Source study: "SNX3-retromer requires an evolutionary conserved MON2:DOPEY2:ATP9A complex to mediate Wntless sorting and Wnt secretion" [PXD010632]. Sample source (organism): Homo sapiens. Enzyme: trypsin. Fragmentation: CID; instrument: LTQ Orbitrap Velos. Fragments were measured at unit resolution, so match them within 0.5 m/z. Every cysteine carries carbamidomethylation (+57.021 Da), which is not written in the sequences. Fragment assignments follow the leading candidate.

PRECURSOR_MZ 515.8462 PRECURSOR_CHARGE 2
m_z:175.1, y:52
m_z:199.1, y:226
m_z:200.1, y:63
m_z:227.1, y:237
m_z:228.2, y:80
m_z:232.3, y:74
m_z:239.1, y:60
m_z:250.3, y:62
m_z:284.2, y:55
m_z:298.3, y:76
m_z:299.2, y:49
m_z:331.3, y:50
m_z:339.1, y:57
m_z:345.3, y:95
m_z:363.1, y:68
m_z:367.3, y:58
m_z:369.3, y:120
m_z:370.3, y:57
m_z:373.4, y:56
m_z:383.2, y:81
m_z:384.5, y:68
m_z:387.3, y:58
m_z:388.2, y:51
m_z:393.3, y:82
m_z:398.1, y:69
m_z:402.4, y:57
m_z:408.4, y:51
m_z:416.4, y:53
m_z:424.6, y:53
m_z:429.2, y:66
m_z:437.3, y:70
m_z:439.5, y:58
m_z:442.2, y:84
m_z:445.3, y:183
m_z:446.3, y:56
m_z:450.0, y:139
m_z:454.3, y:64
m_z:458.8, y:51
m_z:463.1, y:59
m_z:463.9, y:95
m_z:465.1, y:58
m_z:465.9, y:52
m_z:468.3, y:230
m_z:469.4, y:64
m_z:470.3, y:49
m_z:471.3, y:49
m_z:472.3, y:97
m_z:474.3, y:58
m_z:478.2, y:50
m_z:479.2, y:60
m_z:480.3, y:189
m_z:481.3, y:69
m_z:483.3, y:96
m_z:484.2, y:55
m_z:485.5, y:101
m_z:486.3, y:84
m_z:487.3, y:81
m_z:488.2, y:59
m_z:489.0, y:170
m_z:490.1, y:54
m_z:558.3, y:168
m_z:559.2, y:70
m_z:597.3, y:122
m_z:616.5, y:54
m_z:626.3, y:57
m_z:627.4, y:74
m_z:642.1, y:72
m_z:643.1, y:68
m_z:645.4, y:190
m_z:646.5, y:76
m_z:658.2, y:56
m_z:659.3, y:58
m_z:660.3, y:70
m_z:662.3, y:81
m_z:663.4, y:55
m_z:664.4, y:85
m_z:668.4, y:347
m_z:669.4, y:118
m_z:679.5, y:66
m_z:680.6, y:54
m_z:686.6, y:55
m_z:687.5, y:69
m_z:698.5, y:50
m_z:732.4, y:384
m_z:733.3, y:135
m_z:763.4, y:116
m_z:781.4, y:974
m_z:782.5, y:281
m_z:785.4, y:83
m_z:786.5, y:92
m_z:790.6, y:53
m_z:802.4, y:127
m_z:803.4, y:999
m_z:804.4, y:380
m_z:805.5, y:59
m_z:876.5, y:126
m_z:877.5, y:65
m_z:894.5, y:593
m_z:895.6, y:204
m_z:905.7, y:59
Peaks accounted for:
  781.4 y(7)
  894.5 y(8)
  668.4 y(6)
  782.5 y(7) iso1
  468.3 y(4)
  895.6 y(8) iso1
  645.4 b(6)-17
  876.5 b(8)
  597.3 y(5)
  369.3 y(3)
  669.4 y(6) iso1
  763.4 b(7)
  345.3 b(3)-18
  662.3 b(6)
  646.5 b(6)-17 iso1
  469.4 y(4) iso1
Best match: K(+8)LLAEVTLK(+8), probability 0.99
Mods: a heavy SILAC label on K1 and a heavy SILAC label on K9 | Formula: C35[13C]12H87N7[15N]4O13 | Calculated monoisotopic mass: 1029.6769 Da | Bond coverage: 8 of 8 | Source protein: Phenylalanine--tRNA ligase alpha subunit (FARSA, Q9Y285) | Protein positions: 163-171 | Observed mass: 1029.678 Da | Order taken from the database: none